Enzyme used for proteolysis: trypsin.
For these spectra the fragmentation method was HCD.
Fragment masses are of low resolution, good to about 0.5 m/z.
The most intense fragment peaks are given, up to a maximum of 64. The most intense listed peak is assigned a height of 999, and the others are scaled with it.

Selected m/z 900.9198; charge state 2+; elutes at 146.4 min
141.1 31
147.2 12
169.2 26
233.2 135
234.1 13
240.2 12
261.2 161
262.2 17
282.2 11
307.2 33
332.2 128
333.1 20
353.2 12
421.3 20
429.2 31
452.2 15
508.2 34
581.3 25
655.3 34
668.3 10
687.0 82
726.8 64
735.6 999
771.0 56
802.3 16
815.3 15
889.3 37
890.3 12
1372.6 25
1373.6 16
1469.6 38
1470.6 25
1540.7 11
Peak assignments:
mz,ion
147.2,y1
233.2,a2
261.2,b2
307.2,y2
332.2,b3
421.3,y3
429.2,b4
655.3,y5
687.0,y12^2
735.6,y13^2
771.0,y14^2
802.3,y6
889.3,y7
890.3,y7 13C
1372.6,y12
1373.6,y12 13C
1469.6,y13
1470.6,y13 13C
Peptide call: PYAPPSGLESFFSNC(cam)K, secure, 99%
Chemical formula: C82H117N19O25S; Intensity explained: 85%; Cleavages seen: 9 of 15; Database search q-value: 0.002; Order not fixed by the main ion series: P1-Y2, P5-E9, F12-S13